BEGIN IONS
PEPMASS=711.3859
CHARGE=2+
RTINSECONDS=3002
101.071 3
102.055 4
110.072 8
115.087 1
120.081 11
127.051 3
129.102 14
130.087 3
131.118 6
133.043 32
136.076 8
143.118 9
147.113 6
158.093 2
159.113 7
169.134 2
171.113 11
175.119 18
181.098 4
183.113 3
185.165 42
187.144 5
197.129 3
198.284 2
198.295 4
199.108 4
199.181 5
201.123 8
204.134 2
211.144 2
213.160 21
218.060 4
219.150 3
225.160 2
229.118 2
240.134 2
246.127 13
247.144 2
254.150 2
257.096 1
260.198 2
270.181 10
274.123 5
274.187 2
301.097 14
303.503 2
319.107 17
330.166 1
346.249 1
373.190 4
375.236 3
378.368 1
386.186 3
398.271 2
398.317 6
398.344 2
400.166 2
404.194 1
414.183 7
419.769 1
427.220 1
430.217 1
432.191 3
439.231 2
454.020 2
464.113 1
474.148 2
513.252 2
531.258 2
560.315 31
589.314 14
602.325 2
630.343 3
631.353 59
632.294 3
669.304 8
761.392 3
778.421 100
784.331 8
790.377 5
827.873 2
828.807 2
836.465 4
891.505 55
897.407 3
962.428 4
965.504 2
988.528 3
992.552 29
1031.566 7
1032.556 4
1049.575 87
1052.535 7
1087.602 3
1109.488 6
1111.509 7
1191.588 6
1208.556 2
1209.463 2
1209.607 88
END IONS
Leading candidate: VLC[+57.0215]GTLFAGQTVR (very high)
Calculated mass: 1420.7497 Da; Share of listed intensity explained: 72%; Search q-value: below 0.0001; Species: Schistosoma mansoni; Neutral mass: 1420.757 Da; Residues whose order the peaks leave open: V1-L2, G9-Q10
Annotated peaks:
y7	778.421
y11	1209.607
y10	1049.575
y6	631.353
y8	891.505
a2	185.165
immonium C(cam)	133.043
y5	560.315
y9	992.552
b2	213.160
y1	175.119
int. C[+57.0215]GT	319.107
int. C[+57.0215]GT-H2O	301.097
int. LC[+57.0215]-CO	246.127
immonium F	120.081
int. TV	201.123
y10-H2O	1031.566
y11-H2O	1191.588
int. LC[+57.0215]	274.123
int. C[+57.0215]G	218.060
y10-NH3	1032.556
b3	373.190
y3	375.236
y7-NH3	761.392
immonium Q	101.071
int. LC[+57.0215]GT	432.191
int. TV-H2O	183.113
b5	531.258
b5-H2O	513.252
y2	274.187
y1-NH3	158.093
int. FAGQ	404.194

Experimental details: Sample origin: Schistosoma mansoni. The sample: material: esophageal fragment; time: adult, 45 days after mouse infection. For digestion, trypsin was used.